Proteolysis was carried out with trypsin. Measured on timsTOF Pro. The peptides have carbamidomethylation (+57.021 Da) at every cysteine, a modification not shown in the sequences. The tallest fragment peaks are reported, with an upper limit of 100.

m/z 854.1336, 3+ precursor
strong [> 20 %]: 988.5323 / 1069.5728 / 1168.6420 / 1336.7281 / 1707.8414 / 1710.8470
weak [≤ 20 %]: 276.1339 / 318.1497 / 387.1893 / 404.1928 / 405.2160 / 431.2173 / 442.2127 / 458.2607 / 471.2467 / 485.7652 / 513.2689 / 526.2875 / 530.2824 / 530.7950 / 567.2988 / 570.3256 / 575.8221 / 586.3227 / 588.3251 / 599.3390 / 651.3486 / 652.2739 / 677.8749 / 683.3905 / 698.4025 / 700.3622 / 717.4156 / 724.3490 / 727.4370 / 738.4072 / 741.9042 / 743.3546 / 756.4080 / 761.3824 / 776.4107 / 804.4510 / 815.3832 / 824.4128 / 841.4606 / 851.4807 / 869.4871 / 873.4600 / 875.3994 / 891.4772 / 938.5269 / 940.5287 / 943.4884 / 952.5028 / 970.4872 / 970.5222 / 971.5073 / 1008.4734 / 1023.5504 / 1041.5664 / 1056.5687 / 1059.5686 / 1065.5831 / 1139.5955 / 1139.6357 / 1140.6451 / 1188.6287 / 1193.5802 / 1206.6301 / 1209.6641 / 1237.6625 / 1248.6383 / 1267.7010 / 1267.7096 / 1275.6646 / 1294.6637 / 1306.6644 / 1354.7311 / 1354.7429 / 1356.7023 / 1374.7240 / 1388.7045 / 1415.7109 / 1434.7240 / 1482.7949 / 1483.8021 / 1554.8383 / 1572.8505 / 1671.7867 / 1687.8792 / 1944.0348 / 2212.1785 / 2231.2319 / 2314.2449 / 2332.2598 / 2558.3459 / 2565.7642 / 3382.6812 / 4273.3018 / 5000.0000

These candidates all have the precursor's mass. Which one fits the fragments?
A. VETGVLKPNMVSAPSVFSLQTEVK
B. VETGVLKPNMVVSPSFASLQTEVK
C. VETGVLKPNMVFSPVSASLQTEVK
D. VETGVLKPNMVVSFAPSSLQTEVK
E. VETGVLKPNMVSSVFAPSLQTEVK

Answer D: VETGVLKPNMVVSFAPSSLQTEVK.

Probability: 99%
Ions assigned: 717.4156: y6, 804.4510: y7, 891.4772: y8, 988.5323: y9, 1059.5686: y10, 1206.6301: y11, 2231.2319: y21, 2332.2598: y22, 387.1893: b4, 599.3390: b6, 727.4370: b7, 938.5269: b9, 1069.5728: b10, 1168.6420: b11, 1267.7096: b12, 1354.7429: b13, 677.8749: b13++, 1572.8505: b15, 458.2607: y4-H2O, 586.3227: y5-H2O, 970.5222: y9-H2O, 971.5073: y9-NH3, 485.7652: y9-H2O++, 1041.5664: y10-H2O, 1188.6287: y11-H2O, 1275.6646: y12-H2O, 1374.7240: y13-H2O, 1944.0348: y18-H2O, 2314.2449: y22-H2O, 526.2875: b10-H2O++, 575.8221: b11-H2O++, 1336.7281: b13-H2O, 1483.8021: b14-H2O, 1554.8383: b15-H2O, 1140.6451: a11, 405.2160: int VSFA, 442.2127: int PNMV, 513.2689: int PSSLQ